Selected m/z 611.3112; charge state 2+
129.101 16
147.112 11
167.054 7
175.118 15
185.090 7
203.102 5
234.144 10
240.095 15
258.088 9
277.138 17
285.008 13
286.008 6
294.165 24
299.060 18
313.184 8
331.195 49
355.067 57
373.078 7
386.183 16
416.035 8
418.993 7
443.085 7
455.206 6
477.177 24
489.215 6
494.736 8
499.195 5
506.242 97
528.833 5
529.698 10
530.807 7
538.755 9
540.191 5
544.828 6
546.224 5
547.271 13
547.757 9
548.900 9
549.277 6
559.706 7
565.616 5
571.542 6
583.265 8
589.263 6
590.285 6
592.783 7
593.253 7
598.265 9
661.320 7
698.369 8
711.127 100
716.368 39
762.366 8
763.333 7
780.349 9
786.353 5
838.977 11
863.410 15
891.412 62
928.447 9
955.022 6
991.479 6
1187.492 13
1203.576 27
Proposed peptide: HRPDPC[+57.0215]KPSK [confident, 99%]
PTMs: carbamidomethylation on C6
Formula: C51H84N18O15S
Calculated mass: 1220.6084 Da
Precursor error: -0.5 ppm
Explained intensity: 41%
Bonds covered: 6 of 9
Observed mass: 1220.608 Da
Termini: one end was not made by the enzyme
Residues the ladder does not order: H1-R2, P3-D4, P5-C6
Peak labels: {"y1-18": 129.101, "y1": 147.112, "y2": 234.144, "b2-17": 277.138, "b2": 294.165, "y3-18": 313.184, "y3": 331.195, "int PC[+57.0215]K": 386.183, "b4-17": 489.215, "b8(2+)": 494.736, "b4": 506.242, "y6-18": 698.369, "y6": 716.368, "b6": 763.333, "b7": 891.412, "y8": 928.447}

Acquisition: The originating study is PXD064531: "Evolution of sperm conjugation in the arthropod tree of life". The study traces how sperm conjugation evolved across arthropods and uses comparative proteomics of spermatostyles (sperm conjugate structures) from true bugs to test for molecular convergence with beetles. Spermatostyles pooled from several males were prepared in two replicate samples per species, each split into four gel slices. Conditions of this sample: organism: Cuerna striata; material: spermatostyles (pooled from several males); extract: SDS-PAGE gel slice, in-gel tryptic digest; fraction: gel slice 2. Peptides were generated by digestion with trypsin. Which instrument? Orbitrap Fusion Lumos.